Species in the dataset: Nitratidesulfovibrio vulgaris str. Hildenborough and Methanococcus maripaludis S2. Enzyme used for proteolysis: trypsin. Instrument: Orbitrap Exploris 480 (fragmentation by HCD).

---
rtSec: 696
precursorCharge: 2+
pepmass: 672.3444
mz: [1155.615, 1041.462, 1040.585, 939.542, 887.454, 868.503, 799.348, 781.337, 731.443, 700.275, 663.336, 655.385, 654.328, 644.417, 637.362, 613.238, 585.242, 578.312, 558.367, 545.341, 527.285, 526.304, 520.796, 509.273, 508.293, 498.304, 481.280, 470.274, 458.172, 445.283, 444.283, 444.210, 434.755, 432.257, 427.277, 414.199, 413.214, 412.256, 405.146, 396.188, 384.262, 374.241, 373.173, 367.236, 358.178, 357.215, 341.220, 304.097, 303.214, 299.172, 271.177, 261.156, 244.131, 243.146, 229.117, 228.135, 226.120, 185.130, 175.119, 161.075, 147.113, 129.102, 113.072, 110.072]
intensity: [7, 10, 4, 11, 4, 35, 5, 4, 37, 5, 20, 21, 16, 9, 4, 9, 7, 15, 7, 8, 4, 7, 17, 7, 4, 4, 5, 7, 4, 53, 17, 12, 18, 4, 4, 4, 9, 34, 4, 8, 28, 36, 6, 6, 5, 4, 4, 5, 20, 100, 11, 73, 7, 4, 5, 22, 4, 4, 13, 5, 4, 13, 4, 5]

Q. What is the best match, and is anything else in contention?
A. GMDTAHSVLEKR
Chance of being right: 99%

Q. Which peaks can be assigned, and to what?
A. 175.12: y1, 303.21: y2, 432.26: y3, 545.34: y4, 644.42: y5, 731.44: y6, 868.50: y7, 434.76: y7++, 939.54: y8, 470.27: y8++, 1040.59: y9, 520.80: y9++, 1155.62: y10, 578.31: y10++, 304.10: b3, 405.15: b4, 613.24: b6, 700.28: b7, 799.35: b8, 1041.46: b10, 357.22: y6-H2O++, 458.17: b5-H2O, 781.34: b8-H2O, 161.08: a2, 585.24: a6, 663.34: precursor-H2O++, 110.07: imm H

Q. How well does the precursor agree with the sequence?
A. Calculated m/z 672.3404 implies an error of +5.9 ppm.

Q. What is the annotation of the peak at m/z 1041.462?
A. The ion b10 accounts for m/z 1041.462: the first 10 residues (GMDTAHSVLE), charge 1+.

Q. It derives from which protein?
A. Methyl-coenzyme M reductase subunit alpha (mcrA, Q6LWZ5, Methanococcus maripaludis), residues 112 to 123.